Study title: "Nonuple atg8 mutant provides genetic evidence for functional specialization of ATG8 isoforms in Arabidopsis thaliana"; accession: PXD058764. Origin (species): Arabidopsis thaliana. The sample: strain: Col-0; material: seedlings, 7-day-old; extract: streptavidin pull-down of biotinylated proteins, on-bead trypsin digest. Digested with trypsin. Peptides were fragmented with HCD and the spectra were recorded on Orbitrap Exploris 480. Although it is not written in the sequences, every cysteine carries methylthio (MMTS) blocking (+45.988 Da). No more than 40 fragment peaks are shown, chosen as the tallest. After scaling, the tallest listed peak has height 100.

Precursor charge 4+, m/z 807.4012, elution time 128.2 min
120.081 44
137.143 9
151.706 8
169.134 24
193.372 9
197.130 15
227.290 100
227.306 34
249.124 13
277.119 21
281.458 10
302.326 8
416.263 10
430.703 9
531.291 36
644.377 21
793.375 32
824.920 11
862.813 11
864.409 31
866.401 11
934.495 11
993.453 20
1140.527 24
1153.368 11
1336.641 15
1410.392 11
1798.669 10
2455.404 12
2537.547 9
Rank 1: WHLLQQQGLSGSQQGLEPVFEACLDQLR
P(correct): 90%
Modified residues: only the fixed ones; Formula: C141H220N40O43S2; Precursor error: +1.8 ppm; Share of listed intensity explained: 56%; Cleavages seen: 10 of 27; Order not fixed by the main ion series: W1-Q7, G8-G15, L16-E17, P18-V19, Q26-R28
Explained peaks:
  120.08 immonium F
  169.13 int(PV-CO)
  197.13 int(PV)
  249.12 int(FE-CO)
  277.12 int(FE)
  416.26 y3
  531.29 y4
  644.38 y5
  793.38 y6
  824.92 b15++
  864.41 y7
  934.50 b7
  993.45 y8
  1140.53 y9
  1336.64 y11